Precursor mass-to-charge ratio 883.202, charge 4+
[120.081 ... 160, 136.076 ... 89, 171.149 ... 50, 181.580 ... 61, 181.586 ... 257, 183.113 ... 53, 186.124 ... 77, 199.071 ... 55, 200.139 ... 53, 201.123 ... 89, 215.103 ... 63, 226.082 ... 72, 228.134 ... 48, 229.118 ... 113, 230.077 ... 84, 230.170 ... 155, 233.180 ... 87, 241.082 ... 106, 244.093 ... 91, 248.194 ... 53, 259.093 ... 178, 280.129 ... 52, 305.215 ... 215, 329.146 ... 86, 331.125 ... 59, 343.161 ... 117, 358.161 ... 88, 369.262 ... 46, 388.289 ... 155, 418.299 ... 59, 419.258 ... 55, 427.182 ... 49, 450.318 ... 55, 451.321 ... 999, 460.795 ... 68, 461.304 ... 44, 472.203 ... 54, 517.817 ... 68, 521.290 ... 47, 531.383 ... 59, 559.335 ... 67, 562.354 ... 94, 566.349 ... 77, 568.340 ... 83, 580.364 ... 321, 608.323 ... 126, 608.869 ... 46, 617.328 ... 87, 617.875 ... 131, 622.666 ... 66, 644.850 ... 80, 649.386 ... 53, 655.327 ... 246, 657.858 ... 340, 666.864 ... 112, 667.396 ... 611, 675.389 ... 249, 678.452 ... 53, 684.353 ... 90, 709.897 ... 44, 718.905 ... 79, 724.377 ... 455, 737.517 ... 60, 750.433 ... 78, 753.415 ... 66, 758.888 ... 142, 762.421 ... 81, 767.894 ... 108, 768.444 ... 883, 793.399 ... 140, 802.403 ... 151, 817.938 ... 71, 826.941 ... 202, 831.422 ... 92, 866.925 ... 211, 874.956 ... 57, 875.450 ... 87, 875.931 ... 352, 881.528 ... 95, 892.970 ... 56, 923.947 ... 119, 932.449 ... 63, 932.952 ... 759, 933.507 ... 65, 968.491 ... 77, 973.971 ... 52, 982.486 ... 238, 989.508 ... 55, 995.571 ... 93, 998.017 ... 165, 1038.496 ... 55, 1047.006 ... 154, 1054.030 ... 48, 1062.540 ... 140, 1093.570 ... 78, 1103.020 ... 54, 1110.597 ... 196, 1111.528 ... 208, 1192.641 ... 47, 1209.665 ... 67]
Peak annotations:
183.113	int. TV-18
200.139	int. NL-28
201.123	int. TV
215.103	int. VD
226.082	int. EN-18
228.134	int. NL
229.118	int. VE
230.077	int. DN
241.082	int. EE-18
244.093	int. EN
259.093	int. EE
305.215	whole tag
329.146	int. VDN
331.125	int. SEN
343.161	int. ENV
358.161	int. VEE
369.262	b1^2+
451.321	y1
460.795	b3-98^2+
472.203	int. ENVE
517.817	b4-98^2+
562.354	y2-18
568.340	b5-98^2+
580.364	y2
608.323	b5-18^2+
617.328	b5^2+
617.875	b6-98^2+
649.386	y3-18
657.858	b6-18^2+
666.864	b6^2+
667.396	y3
675.389	b7-98^2+
718.905	b8-98^2+
724.377	b7^2+
737.517	b1
750.433	y4-18
758.888	b8-18^2+
762.421	b9-98^2+
767.894	b8^2+
768.444	y4
802.403	b9-18^2+
826.941	b10-98^2+
866.925	b10-18^2+
875.931	b10^2+
881.528	y5
923.947	b11-18^2+
932.952	b11^2+
973.971	b12-17^2+
982.486	b12^2+
989.508	y15-18^2+
995.571	y6
998.017	b13-98^2+
1038.496	b13-17^2+
1047.006	b13^2+
1062.540	b14-98^2+
1093.570	y7-17
1103.020	b14-17^2+
1110.597	y7
1111.528	b14^2+
1192.641	y8-17
1209.665	y8
Suggested sequence: [+304.2071]-K[+304.2071]NS[+79.9663]NTVDSSENVEEVVDNLTSEK[+304.2071]
Est. probability: 0.99
Lower-ranked matches: none
PTMs: a TMTpro tag on the N-terminus, a TMTpro tag on K1, phosphorylation on S3 and a TMTpro tag on K23; Molecular formula: C126[13C]21H245N32[15N]6O58P; Calculated monoisotopic mass: 3528.7654 Da; Matched intensity: 76%; Cleavages seen: 18 of 22; Organism: Plasmodium falciparum

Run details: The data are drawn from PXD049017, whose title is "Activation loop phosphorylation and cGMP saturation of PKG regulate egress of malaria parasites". The sample was prepared from Plasmodium falciparum 3D7. The sample: strain: 3D7; material: schizonts; treatment: compound 2 for 2 h then washout for 15 min; extract: phosphopeptides (SMOAC TiO2 and Fe-NTA), high pH reversed-phase fraction; tmt mix: PKG-GFP control, pkg T695A and pkg T695E lines (rapamycin treated), 3 biological x 2 technical replicates; fraction: 4. Digestion: trypsin. Peptides were fragmented with HCD and the spectra were recorded on Orbitrap Eclipse.